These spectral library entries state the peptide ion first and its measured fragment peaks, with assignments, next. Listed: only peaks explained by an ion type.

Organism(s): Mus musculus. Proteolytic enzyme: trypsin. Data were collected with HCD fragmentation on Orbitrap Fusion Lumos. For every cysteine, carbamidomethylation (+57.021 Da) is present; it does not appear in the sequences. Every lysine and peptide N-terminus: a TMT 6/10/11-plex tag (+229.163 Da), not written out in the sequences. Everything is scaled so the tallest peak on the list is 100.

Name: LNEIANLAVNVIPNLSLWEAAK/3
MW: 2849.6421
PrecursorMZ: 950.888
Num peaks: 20
230.170 71 whole tag
325.187 28 internal-IPN
376.275 65 y1
438.270 11 internal-IPNL
447.313 19 y2
518.350 31 y3
586.340 24 b3
647.392 17 y4
699.423 29 b4
770.461 37 b5
833.471 26 y5
884.503 100 b6
946.556 11 y6
997.588 27 b7
1033.589 19 y7
1068.624 42 b8
1167.694 17 b9
1281.738 10 b10
1357.766 38 y10
1380.800 10 b11
Estimated confidence: 99%

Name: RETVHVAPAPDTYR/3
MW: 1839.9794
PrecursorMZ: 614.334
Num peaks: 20
175.118 18 y1
230.170 30 whole tag
338.182 6 y2
426.748 100 b5^2
439.229 22 y3
476.282 20 b6^2
511.801 15 b7^2
634.283 6 y5-NH3
651.309 16 y5
687.434 10 a4
698.403 10 b4-NH3
715.428 12 b4
722.346 9 y6
752.414 5 b12^2
819.398 75 y7
824.492 6 a5
852.488 18 b5
890.436 39 y8
989.501 14 y9
1022.594 5 b7
Estimated confidence: 99%

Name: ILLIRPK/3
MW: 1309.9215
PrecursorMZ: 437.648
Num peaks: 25
199.181 8 internal-LL-CO
227.175 10 internal-LL
230.170 76 whole tag
237.168 7 y2^2
306.705 6 y3-NH3^2
315.259 18 a1
343.254 35 b1
376.276 43 y1
419.808 8 b5^2
428.303 5 y5^2
428.343 4 a2
456.338 77 b2
473.328 100 y2
484.845 17 y6^2
541.427 8 a3
569.422 77 b3
612.403 22 y3-NH3
682.506 11 b4
725.486 9 y4-NH3
742.513 4 y4
821.580 6 b5-NH3
838.569 5 y5-NH3
855.596 4 y5
951.655 4 y6-NH3
968.680 10 y6
Estimated confidence: 90%

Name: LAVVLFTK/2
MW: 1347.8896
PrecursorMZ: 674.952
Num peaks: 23
120.081 18 imm(F)
230.170 100 whole tag
270.181 3 internal-AVV
315.259 24 a1
343.254 40 b1
360.228 3 internal-VLF
376.276 31 y1
386.297 7 a2
414.291 63 b2
477.323 29 y2
485.365 8 a3
513.359 61 b3
584.433 6 a4
612.427 48 b4
624.391 38 y3
665.943 3 precursor-H2O^2
725.512 32 b5
737.475 37 y4
836.543 38 y5
872.579 19 b6
935.610 16 y6
973.629 5 b7
1006.648 34 y7
Estimated confidence: 99%

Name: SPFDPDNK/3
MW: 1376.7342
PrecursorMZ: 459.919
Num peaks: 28
120.081 8 imm(F)
185.092 15 internal-DP-CO
213.087 22 internal-DP
230.170 84 whole tag
289.207 20 a1
317.202 97 b1
327.130 3 internal-PDN
328.114 7 internal-DPD
343.190 4 y4-NH3^2
351.703 8 y4^2
360.156 6 internal-PFD
376.276 34 y1
386.260 4 a2
414.255 6 b2
472.308 2 y2-H2O
473.292 11 y2-NH3
490.319 81 y2
533.329 30 a3
561.324 34 b3
587.335 7 y3-H2O
588.319 11 y3-NH3
605.346 66 y3
658.340 3 b4-H2O
676.350 100 b4
684.387 6 y4-H2O
685.373 3 y4-NH3
702.398 22 y4
888.430 2 b6
Estimated confidence: 99%

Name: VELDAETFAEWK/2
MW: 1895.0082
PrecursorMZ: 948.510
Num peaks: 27
120.081 17 imm(F)
159.092 21 imm(W)
230.170 100 whole tag
301.244 23 a1
329.239 19 b1
376.276 63 y1
430.287 6 a2
458.281 34 b2
562.356 34 y2
571.365 8 b3
686.393 48 b4
691.398 12 y3
757.430 15 b5
762.436 11 y4
858.477 8 a6
886.472 17 b6
909.504 11 y5
969.510 8 b7-H2O
987.518 12 b7
988.523 14 b7 13C
1010.549 8 y6
1116.577 7 b8-H2O
1134.590 8 b8
1135.594 11 b8 13C
1205.627 7 b9
1210.632 7 y8
1334.667 9 b10
Estimated confidence: 99%